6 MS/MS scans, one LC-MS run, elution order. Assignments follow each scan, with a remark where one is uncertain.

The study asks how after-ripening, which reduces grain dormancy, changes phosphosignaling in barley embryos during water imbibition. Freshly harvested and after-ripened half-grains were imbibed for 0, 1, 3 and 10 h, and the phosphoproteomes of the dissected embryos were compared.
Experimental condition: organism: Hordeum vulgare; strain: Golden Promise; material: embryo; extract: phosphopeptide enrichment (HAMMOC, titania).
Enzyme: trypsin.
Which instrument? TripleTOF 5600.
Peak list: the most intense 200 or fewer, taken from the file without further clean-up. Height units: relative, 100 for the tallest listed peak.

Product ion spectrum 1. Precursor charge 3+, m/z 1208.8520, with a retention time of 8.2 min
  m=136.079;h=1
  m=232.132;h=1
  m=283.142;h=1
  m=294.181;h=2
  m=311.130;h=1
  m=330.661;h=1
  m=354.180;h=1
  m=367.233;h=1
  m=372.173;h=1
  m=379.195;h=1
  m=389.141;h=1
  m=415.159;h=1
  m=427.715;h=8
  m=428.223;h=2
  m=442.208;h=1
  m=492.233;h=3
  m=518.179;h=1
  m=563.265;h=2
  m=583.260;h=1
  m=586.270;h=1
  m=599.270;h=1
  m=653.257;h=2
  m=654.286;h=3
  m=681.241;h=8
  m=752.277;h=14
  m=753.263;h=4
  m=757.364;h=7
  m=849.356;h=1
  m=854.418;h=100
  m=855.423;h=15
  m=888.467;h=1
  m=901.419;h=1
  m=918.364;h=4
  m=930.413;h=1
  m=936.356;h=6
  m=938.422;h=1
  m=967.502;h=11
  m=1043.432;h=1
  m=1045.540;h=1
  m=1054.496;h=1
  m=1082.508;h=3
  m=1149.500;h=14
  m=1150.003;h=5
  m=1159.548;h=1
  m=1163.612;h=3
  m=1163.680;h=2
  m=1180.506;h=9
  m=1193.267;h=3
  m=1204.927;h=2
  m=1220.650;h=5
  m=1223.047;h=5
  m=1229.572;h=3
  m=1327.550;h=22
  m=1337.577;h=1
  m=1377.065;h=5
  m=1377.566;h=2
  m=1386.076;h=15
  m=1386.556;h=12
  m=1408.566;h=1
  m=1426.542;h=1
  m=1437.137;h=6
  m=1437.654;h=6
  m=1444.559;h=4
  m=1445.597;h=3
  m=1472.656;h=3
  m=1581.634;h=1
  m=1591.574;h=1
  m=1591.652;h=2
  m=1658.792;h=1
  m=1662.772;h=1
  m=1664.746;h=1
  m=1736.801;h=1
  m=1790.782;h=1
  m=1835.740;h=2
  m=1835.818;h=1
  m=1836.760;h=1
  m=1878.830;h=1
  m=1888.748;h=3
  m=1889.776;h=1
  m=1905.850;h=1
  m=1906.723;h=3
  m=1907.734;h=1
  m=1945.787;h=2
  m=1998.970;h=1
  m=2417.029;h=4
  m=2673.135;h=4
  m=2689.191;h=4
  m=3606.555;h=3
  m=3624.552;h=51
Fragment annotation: 492.23 [y4] | 563.27 [y5] | 330.66 [y6^2] | 757.36 [y7] | 854.42 [y8] | 427.72 [y8^2] | 967.50 [y9] | 1163.61 [y11] | 1220.65 [y12] | 1736.80 [y18] | 1149.50 [y23^2] | 1223.05 [y24^2] | 2689.19 [y26] | 1437.14 [y28^2] | 1472.66 [y29^2] | 518.18 [b5] | 681.24 [b6] | 752.28 [b7] | 936.36 [b9] | 1180.51 [b11] | 1327.55 [b12] | 1888.75 [b17] | 1945.79 [b18] | 1386.08 [b27^2] | 1662.77 [y17-NH3] | 583.26 [b6-H3PO4] | 918.36 [b9-H2O] | 1082.51 [b11-H3PO4] | 1229.57 [b12-H3PO4] | 1790.78 [b17-H3PO4] | 2673.14 [b27-H3PO4] | 1377.07 [b27-H2O^2] | 3624.55 [precursor] | 367.23 [int GPVL] | 136.08 [imm(Y)] | 855.42 [y8 M+1] | 1150.00 [y23^2 M+1] | 1377.57 [b27-H2O^2 M+1]
Proposed peptide: HVS[Phospho]GGYAPSPFFPDSDFGGGDDDGPVLPPPAEMGR - 90%

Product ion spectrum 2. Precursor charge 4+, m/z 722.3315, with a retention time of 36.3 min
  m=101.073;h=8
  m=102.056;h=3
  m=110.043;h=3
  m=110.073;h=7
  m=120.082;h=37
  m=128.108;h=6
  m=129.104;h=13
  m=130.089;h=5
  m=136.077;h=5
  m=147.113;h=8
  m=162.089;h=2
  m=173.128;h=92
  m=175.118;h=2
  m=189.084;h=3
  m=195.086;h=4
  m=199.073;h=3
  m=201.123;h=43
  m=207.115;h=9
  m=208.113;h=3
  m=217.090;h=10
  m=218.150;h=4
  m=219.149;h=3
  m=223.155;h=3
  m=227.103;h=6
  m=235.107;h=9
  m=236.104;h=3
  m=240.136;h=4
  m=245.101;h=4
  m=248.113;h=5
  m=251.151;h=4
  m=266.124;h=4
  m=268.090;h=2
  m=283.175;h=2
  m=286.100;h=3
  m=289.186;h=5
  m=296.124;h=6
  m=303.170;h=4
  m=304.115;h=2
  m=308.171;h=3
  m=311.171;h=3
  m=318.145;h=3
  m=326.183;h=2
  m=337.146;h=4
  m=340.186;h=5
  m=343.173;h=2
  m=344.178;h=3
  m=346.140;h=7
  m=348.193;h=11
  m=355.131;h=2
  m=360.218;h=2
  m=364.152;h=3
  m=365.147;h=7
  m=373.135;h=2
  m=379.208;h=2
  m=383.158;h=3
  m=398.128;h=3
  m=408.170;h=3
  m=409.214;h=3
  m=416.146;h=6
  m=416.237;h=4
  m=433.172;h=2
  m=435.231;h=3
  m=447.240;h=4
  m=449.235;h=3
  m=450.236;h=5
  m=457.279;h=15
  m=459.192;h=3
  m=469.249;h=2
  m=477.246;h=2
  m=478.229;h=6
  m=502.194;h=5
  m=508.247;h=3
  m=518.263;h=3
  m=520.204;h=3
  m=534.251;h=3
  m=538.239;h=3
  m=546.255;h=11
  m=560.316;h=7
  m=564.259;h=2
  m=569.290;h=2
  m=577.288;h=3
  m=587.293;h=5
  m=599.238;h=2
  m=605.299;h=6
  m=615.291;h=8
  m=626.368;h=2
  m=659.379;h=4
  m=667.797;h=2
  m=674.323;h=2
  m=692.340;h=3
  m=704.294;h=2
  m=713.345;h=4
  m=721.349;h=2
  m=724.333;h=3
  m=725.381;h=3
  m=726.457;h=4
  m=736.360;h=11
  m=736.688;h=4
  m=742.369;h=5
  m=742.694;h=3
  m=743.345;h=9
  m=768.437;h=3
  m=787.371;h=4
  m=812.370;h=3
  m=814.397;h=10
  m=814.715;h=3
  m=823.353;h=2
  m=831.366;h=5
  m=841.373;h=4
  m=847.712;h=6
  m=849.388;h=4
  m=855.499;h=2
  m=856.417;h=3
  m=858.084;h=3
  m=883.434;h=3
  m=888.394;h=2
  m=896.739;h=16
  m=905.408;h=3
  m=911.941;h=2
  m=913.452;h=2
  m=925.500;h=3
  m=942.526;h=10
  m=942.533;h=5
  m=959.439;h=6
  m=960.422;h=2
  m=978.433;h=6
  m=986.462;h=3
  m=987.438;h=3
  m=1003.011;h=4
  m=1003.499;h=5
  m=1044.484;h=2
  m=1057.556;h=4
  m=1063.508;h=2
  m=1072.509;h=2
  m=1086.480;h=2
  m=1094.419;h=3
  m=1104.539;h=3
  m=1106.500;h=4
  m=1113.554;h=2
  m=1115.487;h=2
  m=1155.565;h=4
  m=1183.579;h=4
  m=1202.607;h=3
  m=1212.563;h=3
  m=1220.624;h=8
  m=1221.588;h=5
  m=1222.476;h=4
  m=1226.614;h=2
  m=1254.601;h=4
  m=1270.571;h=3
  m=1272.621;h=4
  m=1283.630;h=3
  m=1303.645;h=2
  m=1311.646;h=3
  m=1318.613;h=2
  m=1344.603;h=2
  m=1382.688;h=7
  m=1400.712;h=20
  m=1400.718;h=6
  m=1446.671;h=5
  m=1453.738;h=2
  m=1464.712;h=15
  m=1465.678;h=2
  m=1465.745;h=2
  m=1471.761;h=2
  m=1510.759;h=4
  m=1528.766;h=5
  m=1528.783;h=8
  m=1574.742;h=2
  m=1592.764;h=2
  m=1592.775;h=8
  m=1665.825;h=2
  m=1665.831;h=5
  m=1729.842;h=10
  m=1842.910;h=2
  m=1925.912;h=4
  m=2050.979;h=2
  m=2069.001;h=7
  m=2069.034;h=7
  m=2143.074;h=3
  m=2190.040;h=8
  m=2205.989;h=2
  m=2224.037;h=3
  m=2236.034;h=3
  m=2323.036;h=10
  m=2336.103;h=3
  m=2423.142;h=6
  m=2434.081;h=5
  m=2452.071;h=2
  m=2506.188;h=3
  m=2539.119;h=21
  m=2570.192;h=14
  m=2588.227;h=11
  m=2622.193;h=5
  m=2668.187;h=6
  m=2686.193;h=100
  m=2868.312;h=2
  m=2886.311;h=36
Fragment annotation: 147.11 [y1] | 218.15 [y2] | 289.19 [y3] | 360.22 [y4] | 457.28 [y5] | 726.46 [y7] | 855.50 [y8] | 942.53 [y9] | 1057.56 [y10] | 1220.62 [y11] | 1464.71 [y13] | 1592.78 [y15] | 1729.84 [y16] | 577.29 [y16^3] | 1842.91 [y17] | 2069.00 [y19] | 2236.03 [y20] | 2323.04 [y21] | 2452.07 [y22] | 2539.12 [y23] | 2686.19 [y24] | 201.12 [b2] | 348.19 [b3] | 435.23 [b4] | 564.26 [b5] | 129.10 [y1-H2O] | 925.50 [y9-NH3] | 1202.61 [y11-H2O] | 1400.72 [y13-CH4SO] | 1471.76 [y14-CH4SO] | 1528.77 [y15-CH4SO] | 1574.74 [y15-H2O] | 1665.83 [y16-CH4SO] | 856.42 [y16-H2O^2] | 913.45 [y17-NH3^2] | 2050.98 [y19-H2O] | 2434.08 [y22-H2O] | 2588.23 [y24-H3PO4] | 2622.19 [y24-CH4SO] | 2668.19 [y24-H2O] | 546.26 [b5-H2O] | 173.13 [a2] | 2886.31 [precursor] | 195.09 [int HG] | 207.12 [int FS-CO] | 223.16 [int LH-CO] | 227.10 [int PE] | 235.11 [int FS] | 240.14 [int PAA] | 251.15 [int LH] | 266.12 [int HGA] | 304.12 [int SES] | 308.17 [int LHG] | 311.17 [int PAAA] | 340.19 [int PEL] | 346.14 [int FSE-H2O] | 364.15 [int FSE] | 379.21 [int LHGA] | 477.25 [int PELH] | 102.06 [imm(E)] | 110.07 [imm(H)] | 120.08 [imm(F)] | 136.08 [imm(Y)]
Proposed peptide: TVFSESS[Phospho]PELHGAPM[Oxidation]YDSERIPAAAK - 60%; or TVFS[Phospho]ESSPELHGAPM[Oxidation]YDSERIPAAAK - 20%; or TVFSES[Phospho]SPELHGAPM[Oxidation]YDSERIPAAAK - 20%

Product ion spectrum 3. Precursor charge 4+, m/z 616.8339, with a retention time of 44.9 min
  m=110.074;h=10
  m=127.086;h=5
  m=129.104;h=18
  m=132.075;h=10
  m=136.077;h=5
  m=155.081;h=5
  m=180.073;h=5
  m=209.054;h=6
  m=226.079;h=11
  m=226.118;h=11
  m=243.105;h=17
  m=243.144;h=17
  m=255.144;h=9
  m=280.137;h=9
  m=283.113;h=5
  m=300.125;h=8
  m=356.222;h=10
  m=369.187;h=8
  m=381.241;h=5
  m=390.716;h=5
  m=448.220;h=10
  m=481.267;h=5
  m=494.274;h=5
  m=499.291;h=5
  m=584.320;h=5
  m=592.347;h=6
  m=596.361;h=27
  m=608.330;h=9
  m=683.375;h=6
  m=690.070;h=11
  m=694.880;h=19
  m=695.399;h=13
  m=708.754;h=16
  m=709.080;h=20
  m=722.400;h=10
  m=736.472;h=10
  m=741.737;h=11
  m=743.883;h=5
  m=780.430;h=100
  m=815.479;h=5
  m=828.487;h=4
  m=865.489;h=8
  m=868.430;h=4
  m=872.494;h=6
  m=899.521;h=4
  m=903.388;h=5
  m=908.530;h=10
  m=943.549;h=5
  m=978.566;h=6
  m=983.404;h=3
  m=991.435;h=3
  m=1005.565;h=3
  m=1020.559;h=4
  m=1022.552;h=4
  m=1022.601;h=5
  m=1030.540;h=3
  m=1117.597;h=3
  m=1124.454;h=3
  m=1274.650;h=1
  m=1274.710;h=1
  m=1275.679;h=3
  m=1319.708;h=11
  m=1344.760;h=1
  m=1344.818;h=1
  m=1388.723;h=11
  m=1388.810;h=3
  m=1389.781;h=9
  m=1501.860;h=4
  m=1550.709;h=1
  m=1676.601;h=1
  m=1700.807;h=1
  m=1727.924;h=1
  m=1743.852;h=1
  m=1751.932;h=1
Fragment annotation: 499.29 [y4] | 596.36 [y5] | 683.38 [y6] | 780.43 [y7] | 390.72 [y7^2] | 908.53 [y8] | 1022.55 [y9] | 743.88 [y13^2] | 1727.92 [y15] | 722.40 [y19^3] | 243.11 [b2] | 300.13 [b3] | 865.49 [b8] | 978.57 [b9] | 255.14 [y2-NH3] | 369.19 [y3-NH3] | 1005.57 [y9-NH3] | 694.88 [y13-H3PO4^2] | 1501.86 [y14-H3PO4] | 815.48 [y15-H3PO4^2] | 872.49 [y16-H3PO4^2] | 226.08 [b2-NH3] | 481.27 [b9-NH3^2] | 1344.76 [b13-H3PO4] | 592.35 [precursor-H3PO4^4] | 127.09 [int GP-CO] | 155.08 [int GP] | 243.14 [int NK]
Proposed peptide: NQGPLINKIPS[Phospho]SINKPSPINPR - 55%; or NQGPLINKIPSS[Phospho]INKPSPINPR - 45%

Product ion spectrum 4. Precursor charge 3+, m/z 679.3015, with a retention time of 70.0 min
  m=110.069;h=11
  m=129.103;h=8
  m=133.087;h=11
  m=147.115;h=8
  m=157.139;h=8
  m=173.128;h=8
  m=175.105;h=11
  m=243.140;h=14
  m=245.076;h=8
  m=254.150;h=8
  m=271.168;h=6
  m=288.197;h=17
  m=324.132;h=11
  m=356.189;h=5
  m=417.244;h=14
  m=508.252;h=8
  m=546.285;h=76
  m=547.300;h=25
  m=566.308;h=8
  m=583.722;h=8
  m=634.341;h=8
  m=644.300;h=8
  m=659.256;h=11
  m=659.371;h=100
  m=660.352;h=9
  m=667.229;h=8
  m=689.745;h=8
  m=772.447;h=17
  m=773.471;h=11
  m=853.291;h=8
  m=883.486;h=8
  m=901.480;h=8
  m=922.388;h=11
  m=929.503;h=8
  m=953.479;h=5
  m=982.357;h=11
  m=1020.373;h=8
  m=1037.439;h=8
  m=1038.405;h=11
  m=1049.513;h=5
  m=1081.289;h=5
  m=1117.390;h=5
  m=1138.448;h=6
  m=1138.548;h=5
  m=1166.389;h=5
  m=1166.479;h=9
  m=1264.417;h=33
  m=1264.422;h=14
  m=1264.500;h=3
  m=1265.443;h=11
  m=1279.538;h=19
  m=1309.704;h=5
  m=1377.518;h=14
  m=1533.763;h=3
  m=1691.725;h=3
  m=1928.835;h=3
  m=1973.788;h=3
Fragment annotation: 288.20 [y2] | 417.24 [y3] | 546.29 [y4] | 659.37 [y5] | 772.45 [y6] | 901.48 [y7] | 508.25 [b5] | 1020.37 [b9] | 1264.42 [b11] | 1377.52 [b12] | 883.49 [y7-H2O] | 922.39 [b9-H3PO4] | 1117.39 [b10-H2O] | 1166.48 [b11-H3PO4] | 583.72 [b11-H3PO4^2] | 1279.54 [b12-H3PO4] | 245.08 [int DE] | 110.07 [imm(H)]
Proposed peptide: LADAHS[Phospho]ETDDELIEELR - 50%; or LADAHSET[Phospho]DDELIEELR - 40%

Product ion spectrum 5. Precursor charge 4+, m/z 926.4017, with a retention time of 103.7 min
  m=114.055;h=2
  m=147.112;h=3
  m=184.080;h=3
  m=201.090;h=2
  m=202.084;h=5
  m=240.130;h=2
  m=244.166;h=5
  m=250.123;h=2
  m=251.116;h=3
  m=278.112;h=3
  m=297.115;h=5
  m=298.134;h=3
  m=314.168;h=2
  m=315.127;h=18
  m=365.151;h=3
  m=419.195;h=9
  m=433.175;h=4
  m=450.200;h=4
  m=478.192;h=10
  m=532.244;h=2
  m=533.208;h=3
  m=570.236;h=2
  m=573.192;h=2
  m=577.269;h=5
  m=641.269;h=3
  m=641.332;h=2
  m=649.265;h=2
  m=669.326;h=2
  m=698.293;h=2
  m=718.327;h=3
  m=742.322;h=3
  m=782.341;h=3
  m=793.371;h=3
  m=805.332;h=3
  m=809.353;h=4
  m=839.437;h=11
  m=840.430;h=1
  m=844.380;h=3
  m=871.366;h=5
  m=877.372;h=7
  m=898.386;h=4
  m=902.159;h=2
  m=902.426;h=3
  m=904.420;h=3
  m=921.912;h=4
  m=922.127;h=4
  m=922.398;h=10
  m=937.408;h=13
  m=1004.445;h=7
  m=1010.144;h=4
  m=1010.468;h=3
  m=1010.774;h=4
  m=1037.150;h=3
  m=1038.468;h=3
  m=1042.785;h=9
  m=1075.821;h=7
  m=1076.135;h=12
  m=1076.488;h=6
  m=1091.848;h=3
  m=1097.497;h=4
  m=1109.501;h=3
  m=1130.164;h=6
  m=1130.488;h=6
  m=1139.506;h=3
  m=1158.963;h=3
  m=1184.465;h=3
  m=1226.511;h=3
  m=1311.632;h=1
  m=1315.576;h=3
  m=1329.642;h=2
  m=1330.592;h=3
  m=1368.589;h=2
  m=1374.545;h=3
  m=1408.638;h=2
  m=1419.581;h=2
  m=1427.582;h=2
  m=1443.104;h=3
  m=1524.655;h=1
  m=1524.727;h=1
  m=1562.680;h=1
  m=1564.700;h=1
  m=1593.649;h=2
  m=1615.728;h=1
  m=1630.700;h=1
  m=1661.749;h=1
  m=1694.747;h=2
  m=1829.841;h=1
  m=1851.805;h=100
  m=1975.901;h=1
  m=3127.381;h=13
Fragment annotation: 147.11 [y1] | 244.17 [y2] | 937.41 [y9] | 1038.47 [y10] | 1139.51 [y11] | 1226.51 [y12] | 1427.58 [y14] | 1564.70 [y15] | 1004.45 [y28^3] | 1042.79 [y29^3] | 1075.82 [y30^3] | 1694.75 [y31^2] | 1130.16 [y31^3] | 114.06 [b1] | 201.09 [b2] | 315.13 [b3] | 478.19 [b4] | 577.27 [b5] | 641.33 [y7-H3PO4] | 839.44 [y9-H3PO4] | 1329.64 [y14-H3PO4] | 871.37 [y17-NH3^2] | 3127.38 [y30-H3PO4] | 297.12 [b3-H2O] | 877.37 [b8-NH3] | 450.20 [a4] | 921.91 [precursor-H2O^4] | 922.13 [precursor-NH3^4] | 1851.81 [precursor^2]
Proposed peptide: [Acetyl]-ASNYVDTTGEEGRFHTHGHHSNSTTPTGEAAS[Phospho]PK - 85%

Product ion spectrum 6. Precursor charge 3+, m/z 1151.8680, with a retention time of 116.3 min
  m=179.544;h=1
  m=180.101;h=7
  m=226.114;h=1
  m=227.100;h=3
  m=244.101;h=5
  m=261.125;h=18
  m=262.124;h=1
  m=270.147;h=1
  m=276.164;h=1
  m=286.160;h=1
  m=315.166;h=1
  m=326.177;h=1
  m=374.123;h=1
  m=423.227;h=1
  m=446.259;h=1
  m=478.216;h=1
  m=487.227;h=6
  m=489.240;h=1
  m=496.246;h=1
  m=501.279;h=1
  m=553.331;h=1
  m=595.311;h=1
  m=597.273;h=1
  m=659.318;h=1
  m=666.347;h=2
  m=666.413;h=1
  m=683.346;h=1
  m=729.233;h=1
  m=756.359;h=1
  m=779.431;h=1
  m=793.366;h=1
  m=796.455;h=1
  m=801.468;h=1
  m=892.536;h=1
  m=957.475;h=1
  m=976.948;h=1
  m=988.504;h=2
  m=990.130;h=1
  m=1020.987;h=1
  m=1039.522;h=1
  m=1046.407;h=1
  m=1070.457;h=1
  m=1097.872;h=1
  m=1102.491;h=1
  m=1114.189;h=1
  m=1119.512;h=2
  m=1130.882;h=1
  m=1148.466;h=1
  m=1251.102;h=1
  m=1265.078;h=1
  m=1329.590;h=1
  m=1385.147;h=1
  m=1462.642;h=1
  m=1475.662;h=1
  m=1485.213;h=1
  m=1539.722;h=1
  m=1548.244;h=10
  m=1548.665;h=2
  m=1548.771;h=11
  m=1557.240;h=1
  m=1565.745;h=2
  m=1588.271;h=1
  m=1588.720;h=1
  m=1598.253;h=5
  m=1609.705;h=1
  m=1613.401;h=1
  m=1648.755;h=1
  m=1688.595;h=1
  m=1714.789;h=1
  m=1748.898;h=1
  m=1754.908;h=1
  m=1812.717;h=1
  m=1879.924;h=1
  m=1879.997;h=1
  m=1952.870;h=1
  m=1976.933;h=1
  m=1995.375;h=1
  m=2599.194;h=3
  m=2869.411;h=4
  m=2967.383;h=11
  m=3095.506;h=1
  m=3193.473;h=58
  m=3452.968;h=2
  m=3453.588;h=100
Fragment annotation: 446.26 [y4] | 2599.19 [y22] | 1385.15 [y24^2] | 2967.38 [y26] | 3193.47 [y28] | 261.13 [b2] | 487.23 [b4] | 756.36 [b7] | 1329.59 [y12-H3PO4] | 793.37 [y14-H3PO4^2] | 1020.99 [y18-H3PO4^2] | 1102.49 [y19-H3PO4^2] | 1251.10 [y22-H3PO4^2] | 2869.41 [y26-H3PO4] | 1475.66 [y26-NH3^2] | 1539.72 [y27-H2O^2] | 3095.51 [y28-H3PO4] | 1548.24 [y28-H3PO4^2] | 1588.72 [y28-NH3^2] | 423.23 [b4-CH4SO] | 3453.59 [precursor] | 270.15 [int PTA] | 595.31 [int PEPTAV]
Proposed peptide: LM[Oxidation]PEPTAVALLYAQQQQQLM[Oxidation]HDNMGS[Phospho]GIEK - 90%